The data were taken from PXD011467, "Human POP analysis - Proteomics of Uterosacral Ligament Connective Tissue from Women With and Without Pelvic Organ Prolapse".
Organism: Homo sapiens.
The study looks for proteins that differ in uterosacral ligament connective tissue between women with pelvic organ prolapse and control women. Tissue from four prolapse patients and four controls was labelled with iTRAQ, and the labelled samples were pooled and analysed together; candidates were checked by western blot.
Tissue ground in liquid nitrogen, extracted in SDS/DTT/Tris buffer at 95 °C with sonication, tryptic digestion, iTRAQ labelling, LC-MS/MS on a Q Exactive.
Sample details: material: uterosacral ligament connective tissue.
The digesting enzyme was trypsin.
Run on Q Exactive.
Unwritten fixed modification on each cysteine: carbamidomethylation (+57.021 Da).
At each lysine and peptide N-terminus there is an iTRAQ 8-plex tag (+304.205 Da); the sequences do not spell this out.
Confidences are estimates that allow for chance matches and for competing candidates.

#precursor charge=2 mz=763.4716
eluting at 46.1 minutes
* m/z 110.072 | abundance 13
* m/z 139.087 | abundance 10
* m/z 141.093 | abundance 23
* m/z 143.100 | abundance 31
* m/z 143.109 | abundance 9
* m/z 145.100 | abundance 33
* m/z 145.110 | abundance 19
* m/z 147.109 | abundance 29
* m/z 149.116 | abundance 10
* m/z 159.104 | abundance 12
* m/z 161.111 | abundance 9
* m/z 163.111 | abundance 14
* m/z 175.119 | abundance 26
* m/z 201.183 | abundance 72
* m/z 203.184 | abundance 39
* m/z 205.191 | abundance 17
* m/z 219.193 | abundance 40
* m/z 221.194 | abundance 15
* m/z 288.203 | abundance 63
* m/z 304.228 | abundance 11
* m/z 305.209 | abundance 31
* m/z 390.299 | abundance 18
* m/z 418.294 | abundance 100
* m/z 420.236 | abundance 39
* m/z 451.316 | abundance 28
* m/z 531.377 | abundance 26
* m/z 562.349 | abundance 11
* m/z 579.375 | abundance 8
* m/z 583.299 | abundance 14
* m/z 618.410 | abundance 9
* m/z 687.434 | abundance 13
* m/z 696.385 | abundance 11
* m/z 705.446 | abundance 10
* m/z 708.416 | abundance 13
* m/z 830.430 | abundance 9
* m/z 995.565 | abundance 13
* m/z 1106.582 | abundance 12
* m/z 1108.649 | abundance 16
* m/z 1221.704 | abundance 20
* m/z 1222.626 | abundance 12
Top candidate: IISSIEQK [very high, 99%]
Molecular formula: C54[13C]14H120N16[15N]2O20
Monoisotopic mass: 1524.9337 Da
Explained intensity: 33%
Protein: 14-3-3 protein epsilon (YWHAE, P62258)
Residues: 62-69
Protein's organism: Homo sapiens
Observed mass: 1524.929 Da
Peak annotations: y(1) = 451.316; y(2) = 579.375; y(3) = 708.416; y(6) = 995.565; y(7) = 1108.649; b(1) = 418.294; b(2) = 531.377; b(3) = 618.410; b(4) = 705.446; y(2)-NH3 = 562.349; b(4)-H2O = 687.434; a(1) = 390.299; whole tag = 305.209